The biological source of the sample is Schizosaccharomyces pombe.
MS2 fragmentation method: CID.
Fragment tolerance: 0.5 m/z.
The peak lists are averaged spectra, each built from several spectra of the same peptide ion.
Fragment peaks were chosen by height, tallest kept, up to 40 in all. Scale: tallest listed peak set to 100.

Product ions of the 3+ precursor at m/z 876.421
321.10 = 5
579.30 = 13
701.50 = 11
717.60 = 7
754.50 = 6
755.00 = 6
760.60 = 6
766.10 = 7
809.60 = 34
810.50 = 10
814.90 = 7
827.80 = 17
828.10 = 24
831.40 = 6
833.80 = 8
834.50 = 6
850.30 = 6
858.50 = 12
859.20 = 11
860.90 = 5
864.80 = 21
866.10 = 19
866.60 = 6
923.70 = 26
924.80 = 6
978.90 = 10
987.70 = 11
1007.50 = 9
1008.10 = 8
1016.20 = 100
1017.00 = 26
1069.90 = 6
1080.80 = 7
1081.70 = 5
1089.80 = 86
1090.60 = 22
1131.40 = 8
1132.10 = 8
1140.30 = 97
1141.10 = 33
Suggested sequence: GAGYTFGQDISETFNHANGLSLTAR
ID confidence: near certain
Not ruled out: none close
Formula: C114H171N33O39; Calculated monoisotopic mass: 2626.2412 Da; Share of listed intensity explained: 62%; Bonds covered: 13 of 24; Source protein: Major serine/threonine-protein phosphatase PP2A-2 catalytic subunit (ppa2, P23636); Location: 228-252; Species: Schizosaccharomyces pombe
Annotation:
321.10 = 5 (unknown)
579.30 = 13 (b6-H2O)
701.50 = 11 (y13^2)
717.60 = 7 (y7)
754.50 = 6 (unknown)
755.00 = 6 (unknown)
760.60 = 6 (y21^3)
766.10 = 7 (y14^2)
809.60 = 34 (y15^2)
810.50 = 10 (unknown)
814.90 = 7 (y22^3)
827.80 = 17 (unknown)
828.10 = 24 (unknown)
831.40 = 6 (y8)
833.80 = 8 (y23^3)
834.50 = 6 (unknown)
850.30 = 6 (unknown)
858.50 = 12 (unknown)
859.20 = 11 (unknown)
860.90 = 5 (unknown)
864.80 = 21 (unknown)
866.10 = 19 (y16^2)
866.60 = 6 (unknown)
923.70 = 26 (y17^2)
924.80 = 6 (unknown)
978.90 = 10 (y18-H2O^2 or y18-NH3^2)
987.70 = 11 (y18^2)
1007.50 = 9 (unknown)
1008.10 = 8 (unknown)
1016.20 = 100 (y19^2)
1017.00 = 26 (unknown)
1069.90 = 6 (unknown)
1080.80 = 7 (unknown)
1081.70 = 5 (unknown)
1089.80 = 86 (y20^2)
1090.60 = 22 (unknown)
1131.40 = 8 (unknown)
1132.10 = 8 (unknown)
1140.30 = 97 (y21^2)
1141.10 = 33 (unknown)